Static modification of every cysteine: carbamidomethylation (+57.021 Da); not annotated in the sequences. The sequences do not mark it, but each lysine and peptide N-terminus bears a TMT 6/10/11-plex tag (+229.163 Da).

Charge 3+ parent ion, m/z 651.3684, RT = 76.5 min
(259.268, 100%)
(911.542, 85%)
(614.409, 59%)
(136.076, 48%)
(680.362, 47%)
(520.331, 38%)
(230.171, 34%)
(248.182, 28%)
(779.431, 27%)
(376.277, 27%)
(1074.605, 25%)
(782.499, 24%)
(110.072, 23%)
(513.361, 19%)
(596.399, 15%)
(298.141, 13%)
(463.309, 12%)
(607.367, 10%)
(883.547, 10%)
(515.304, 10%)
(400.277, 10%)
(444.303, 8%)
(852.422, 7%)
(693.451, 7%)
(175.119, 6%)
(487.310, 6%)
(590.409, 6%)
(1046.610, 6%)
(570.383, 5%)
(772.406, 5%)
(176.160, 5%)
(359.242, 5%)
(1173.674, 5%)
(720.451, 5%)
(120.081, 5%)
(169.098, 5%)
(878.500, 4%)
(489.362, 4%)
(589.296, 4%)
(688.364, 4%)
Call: GILTPAEYVVCGSK (confidence 99%)
Modifications: only the fixed ones
Molecular formula: C82[13C]8H148N18[15N]2O25S
Monoisotopic mass: 1951.0854 Da
Share of listed intensity explained: 68%
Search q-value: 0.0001
Precursor neutral mass: 1951.083 Da
Order taken from the database: G1-I2, P5-A6
Assignments: {"b7": 911.542, "b4": 614.409, "imm Y": 136.076, "y4": 680.362, "y3": 520.331, "cleaved tag": 230.171, "y5": 779.431, "y1": 376.277, "b8": 1074.605, "b6": 782.499, "b3": 513.361, "b4-H2O": 596.399, "internal PAE": 298.141, "y2": 463.309, "a7": 883.547, "b2": 400.277, "b5-H2O": 693.451, "a8": 1046.610, "b9": 1173.674, "internal PA": 169.098, "y6": 878.500}

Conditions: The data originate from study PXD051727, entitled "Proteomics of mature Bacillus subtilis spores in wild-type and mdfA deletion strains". The biological material was derived from Bacillus subtilis PY79. Sample details: strain: PY79; material: mature spores; extract: high pH reversed-phase peptide fraction; fraction: 5. The protein sample was treated with trypsin for digestion. Acquisition was done on Orbitrap Fusion.